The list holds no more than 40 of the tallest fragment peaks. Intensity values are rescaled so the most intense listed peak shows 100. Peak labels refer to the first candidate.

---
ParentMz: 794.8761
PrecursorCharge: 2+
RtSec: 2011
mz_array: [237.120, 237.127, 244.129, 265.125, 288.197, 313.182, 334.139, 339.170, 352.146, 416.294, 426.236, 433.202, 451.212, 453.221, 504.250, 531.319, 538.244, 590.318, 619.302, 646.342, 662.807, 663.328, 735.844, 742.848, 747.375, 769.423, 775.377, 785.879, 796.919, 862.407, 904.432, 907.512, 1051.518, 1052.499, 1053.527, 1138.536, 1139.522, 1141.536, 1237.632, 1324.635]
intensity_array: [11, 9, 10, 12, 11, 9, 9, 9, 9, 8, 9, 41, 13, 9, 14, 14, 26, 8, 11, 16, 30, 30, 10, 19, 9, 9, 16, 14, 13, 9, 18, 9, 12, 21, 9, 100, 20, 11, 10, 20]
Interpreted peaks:
* 288.197 = y2 +IR
* 416.294 = y3 +K
* 531.319 = y4 +D
* 646.342 = y5 +D
* 775.377 = y6 +E
* 904.432 = y7 +E
* 1051.518 = y8 +F
* 1138.536 = y9 +S
* 619.302 = y10^2 +V
* 1324.635 = y11 +S
* 662.807 = y11^2
* 352.146 = b3 +TYS
* 451.212 = b4 +V
* 538.244 = b5 +S
* 735.844 = y12-17^2
* 334.139 = b3-18
* 433.202 = b4-18
* 237.120 = a2
* 785.879 = precursor-18^2
* 244.129 = internal-DK
Peptide call: TYSVSFEEDDKIR - near certain, 99%
PTMs: none | Molecular formula: C69H105N17O26 | Calculated monoisotopic mass: 1587.7417 Da | Explained intensity: 62% | Cleavages seen: 10 of 12 | Protein's organism: Homo sapiens | Order not fixed by the main ion series: T1-Y2, I12-R13

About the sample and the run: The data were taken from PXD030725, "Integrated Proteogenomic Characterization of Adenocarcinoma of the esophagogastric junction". Sample origin: Homo sapiens. Conditions of this sample: material: esophagogastric junction tissue. Proteins were cut into peptides with trypsin. Acquisition was done on autoflex.